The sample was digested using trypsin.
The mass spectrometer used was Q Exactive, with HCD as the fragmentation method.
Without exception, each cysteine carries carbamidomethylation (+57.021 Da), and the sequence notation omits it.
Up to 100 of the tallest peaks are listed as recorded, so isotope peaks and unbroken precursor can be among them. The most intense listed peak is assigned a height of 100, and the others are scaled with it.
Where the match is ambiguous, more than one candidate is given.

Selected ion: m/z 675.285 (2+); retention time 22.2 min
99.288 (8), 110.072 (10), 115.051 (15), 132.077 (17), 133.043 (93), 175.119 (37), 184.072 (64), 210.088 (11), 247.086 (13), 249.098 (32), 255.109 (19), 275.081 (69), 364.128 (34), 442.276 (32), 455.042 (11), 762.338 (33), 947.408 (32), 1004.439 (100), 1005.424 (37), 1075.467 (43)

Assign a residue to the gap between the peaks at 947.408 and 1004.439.
A difference of 57.031 is observed; it matches glycine (G), residue mass 57.021.

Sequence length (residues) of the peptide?
13 residues in total.

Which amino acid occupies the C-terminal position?
Residue: arginine (R).

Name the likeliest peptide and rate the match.
GGCAGGQCCGPLR, 99%

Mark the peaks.
115.051,b2
133.043,C(cam) immonium
175.119,y1
247.086,a3
275.081,b3
442.276,y4
762.338,y6
947.408,y8
1004.439,y9
1075.467,y10

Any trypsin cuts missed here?
No missed sites.